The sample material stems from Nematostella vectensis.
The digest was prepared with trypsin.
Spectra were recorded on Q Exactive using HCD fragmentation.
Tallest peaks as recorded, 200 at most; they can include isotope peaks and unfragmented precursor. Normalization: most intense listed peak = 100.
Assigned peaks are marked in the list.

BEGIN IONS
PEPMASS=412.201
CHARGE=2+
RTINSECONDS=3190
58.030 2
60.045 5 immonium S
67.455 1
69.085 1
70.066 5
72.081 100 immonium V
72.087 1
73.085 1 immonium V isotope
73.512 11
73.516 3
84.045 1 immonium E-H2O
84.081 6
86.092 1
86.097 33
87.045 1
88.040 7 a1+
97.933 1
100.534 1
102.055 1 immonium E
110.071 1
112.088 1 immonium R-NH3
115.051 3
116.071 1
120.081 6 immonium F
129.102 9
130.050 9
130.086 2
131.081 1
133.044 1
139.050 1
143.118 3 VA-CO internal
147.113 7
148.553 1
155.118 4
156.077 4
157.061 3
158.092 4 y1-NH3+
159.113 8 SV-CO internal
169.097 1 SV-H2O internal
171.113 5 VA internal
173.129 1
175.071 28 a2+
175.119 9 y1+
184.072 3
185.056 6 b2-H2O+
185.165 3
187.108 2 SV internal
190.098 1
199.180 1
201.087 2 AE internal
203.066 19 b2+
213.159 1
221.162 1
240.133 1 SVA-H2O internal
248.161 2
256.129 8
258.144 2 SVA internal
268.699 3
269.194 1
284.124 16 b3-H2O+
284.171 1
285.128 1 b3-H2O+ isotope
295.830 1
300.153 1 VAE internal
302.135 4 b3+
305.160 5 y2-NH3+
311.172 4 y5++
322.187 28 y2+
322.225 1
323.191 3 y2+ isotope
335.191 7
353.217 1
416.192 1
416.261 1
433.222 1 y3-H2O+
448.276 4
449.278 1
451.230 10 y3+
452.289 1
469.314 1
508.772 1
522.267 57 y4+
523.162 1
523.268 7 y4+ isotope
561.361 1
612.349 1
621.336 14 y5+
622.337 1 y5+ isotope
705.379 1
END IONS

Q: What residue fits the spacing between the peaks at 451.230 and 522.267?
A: A difference of 71.037 is observed; it matches alanine (A), residue mass 71.037.

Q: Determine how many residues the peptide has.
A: Peptide length = 7 residues.

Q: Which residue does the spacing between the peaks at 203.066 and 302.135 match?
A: Gap 99.069: valine (V), residue mass 99.068.

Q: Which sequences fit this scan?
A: DSVAEFR, almost certain, 98%

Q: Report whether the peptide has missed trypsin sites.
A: No.

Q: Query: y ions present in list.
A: y1, y2, y3, y4 and y5.

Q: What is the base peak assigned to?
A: The ion at m/z 72.081 is immonium V, corresponding to the immonium ion of valine.